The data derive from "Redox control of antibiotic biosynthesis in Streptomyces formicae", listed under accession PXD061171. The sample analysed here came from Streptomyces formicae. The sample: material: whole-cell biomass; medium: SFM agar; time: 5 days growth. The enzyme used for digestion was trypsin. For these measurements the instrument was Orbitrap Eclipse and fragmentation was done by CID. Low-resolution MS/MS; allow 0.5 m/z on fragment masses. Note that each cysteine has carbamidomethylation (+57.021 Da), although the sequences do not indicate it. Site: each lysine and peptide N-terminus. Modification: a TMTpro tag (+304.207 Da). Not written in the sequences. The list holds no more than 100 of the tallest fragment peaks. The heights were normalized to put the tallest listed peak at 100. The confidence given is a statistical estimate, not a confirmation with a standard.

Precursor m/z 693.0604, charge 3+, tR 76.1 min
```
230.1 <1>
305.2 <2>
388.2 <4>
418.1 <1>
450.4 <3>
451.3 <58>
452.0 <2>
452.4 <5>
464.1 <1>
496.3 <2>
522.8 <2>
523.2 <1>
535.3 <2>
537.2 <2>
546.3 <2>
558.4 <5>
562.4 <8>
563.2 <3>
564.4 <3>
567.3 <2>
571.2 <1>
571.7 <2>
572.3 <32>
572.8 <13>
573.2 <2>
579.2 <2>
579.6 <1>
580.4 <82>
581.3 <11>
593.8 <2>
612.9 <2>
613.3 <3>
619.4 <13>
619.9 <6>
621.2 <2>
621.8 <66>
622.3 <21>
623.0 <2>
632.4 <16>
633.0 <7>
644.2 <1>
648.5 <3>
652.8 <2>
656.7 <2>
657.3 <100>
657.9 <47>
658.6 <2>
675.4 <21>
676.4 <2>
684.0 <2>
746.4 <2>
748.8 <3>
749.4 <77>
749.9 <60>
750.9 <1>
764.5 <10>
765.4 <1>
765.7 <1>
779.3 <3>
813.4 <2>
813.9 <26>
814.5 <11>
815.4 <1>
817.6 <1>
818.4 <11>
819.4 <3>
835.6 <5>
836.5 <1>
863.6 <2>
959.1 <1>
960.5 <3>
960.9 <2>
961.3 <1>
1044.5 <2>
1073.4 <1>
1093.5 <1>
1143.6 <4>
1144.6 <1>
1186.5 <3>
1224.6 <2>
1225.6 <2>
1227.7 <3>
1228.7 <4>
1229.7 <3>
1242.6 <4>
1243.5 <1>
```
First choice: TEPDAPEVVAAIEK
Certainty: confident, 99%
Also possible: nothing close
Modified residues: only the fixed ones | Calculated monoisotopic mass: 2076.1600 Da | Precursor mass error: -0.3 ppm | Explained intensity: 66% | Backbone bonds with an ion: 8 of 13 | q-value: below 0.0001 | Protein: Glutathione peroxidase (KY5_7782c, A0A291QLT8) | Location: 145-158 | Observed mass: 2076.159 Da | Residues whose order the peaks leave open: T1-P3, D4-A5, P6-E7, A11-I12
Peak annotations: y1 451.3, b7²⁺ 522.8, y2-H2O 562.4, y2-H2O iso1 563.2, b8²⁺ 572.3, y2 580.4, y2 iso1 581.3, b9²⁺ 621.8, b3 632.4, b10-H2O²⁺ 648.5, b10²⁺ 657.3, y3-H2O 675.4, y3-H2O iso1 676.4, b12²⁺ 749.4, y4 764.5, y4 iso1 765.4, b13²⁺ 813.9, b5 818.4, b5 iso1 819.4, y5 835.6, y5 iso1 836.5, b7 1044.5, b8 1143.6, b8 iso1 1144.6, b9 1242.6, b9 iso1 1243.5